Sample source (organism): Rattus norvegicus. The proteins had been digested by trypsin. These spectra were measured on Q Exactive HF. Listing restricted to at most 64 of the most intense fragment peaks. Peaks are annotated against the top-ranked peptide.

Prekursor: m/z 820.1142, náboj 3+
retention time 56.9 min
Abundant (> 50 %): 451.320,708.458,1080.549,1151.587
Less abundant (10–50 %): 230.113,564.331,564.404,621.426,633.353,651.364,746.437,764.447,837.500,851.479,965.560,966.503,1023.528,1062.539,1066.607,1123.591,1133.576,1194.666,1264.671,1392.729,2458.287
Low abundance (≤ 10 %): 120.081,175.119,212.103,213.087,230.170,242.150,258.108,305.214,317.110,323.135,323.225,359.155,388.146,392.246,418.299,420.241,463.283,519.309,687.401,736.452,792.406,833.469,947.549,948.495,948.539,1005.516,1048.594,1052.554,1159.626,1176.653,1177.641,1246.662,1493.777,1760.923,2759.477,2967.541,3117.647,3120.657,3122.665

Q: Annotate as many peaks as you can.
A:
451.32,y1 +K[TMTpro]
564.40,y2 +I
621.43,y3 +G
708.46,y4 +S
837.50,y5 +E
965.56,y6 +Q
1066.61,y7 +T
1194.67,y8 +Q
392.25,b1 +[TMTpro]-S
463.28,b2 +A
564.33,b3 +T
651.36,b4 +S
764.45,b5 +L
851.48,b6 +S
966.50,b7 +N[Deamidated]
1023.53,b8 +G
1080.55,b9 +G
1151.59,b10 +A
1264.67,b11 +I
1392.73,b12 +Q
1493.78,b13 +T
947.55,y6-H2O
948.54,y6-NH3
1048.59,y7-H2O
1176.65,y8-H2O
1177.64,y8-NH3
633.35,b4-H2O
746.44,b5-H2O
833.47,b6-H2O
948.50,b7-H2O
1005.52,b8-H2O
1062.54,b9-H2O
1133.58,b10-H2O
1246.66,b11-H2O
736.45,a5
1052.55,a9
1123.59,a10
212.10,QT-H2O internal
230.11,QT internal
242.15,IQ internal
258.11,QE internal
317.11,SN[Deamidated]GG internal
359.16,TQE internal
305.21,tag ion

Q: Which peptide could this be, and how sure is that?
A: [TMTpro]-SATSLSN[Deamidated]GGAIQTQESGIK[TMTpro]
Reliability: 0.99
Could also be: none

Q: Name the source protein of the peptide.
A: Voltage-dependent N-type calcium channel subunit alpha-1B (Cacna1b, Q02294), residues 1916 to 1934; number of other genes with the same peptide: 1.

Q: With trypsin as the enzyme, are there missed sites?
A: None present.

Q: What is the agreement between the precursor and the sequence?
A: Taking 820.1142 as the calculated m/z, the error equals 0.0 ppm.

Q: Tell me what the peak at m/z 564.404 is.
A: Ion y2 is the peak at m/z 564.404: the last 2 residues (IK), charge 1+.